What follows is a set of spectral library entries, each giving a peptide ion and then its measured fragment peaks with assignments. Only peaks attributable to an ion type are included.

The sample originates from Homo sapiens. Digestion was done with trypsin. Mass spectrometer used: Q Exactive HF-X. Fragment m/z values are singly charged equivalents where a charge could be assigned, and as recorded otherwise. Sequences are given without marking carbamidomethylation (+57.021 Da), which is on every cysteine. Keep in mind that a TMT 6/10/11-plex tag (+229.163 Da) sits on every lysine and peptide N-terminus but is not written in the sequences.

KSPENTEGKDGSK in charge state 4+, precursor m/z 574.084
(230.170, 8) <intact tag>
(376.276, 2) <y1>
(520.329, 5) <y3>
(559.433, 2) <a1>
(587.428, 2) <b1>
(635.357, 2) <y4>
(646.464, 3) <a2>
(674.460, 4) <b2>
(872.560, 2) <a4>
(900.556, 4) <b4>
(1014.598, 3) <b5>
(1049.636, 4) <y6>
(1087.652, 2) <a6>
(1115.647, 2) <b6>
(1178.678, 2) <y7>
(1244.689, 2) <b7>
(1279.727, 2) <y8>
(1393.770, 3) <y9>
(1706.897, 2) <y12>
(1773.996, 6) <b10>
(2293.318, 100) <prec>
Conf.: firm

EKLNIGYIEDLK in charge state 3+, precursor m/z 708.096
(136.076, 15) <immonium Y>
(230.170, 78) <intact tag>
(294.181, 10) <y3-NH3++>
(358.739, 5) <b2++>
(359.213, 5) <b1>
(376.276, 100) <y1>
(489.360, 39) <y2>
(604.388, 13) <y3>
(733.430, 22) <y4>
(801.559, 7) <a3>
(829.553, 7) <b3>
(846.514, 13) <y5>
(915.602, 9) <a4>
(943.598, 68) <b4>
(1028.686, 25) <a5>
(1056.682, 17) <b5>
(1066.597, 15) <y7>
(1113.704, 58) <b6>
(1248.772, 28) <a7>
(1276.767, 37) <b7>
(1389.848, 7) <b8>
(1633.922, 20) <b10>
Conf.: firm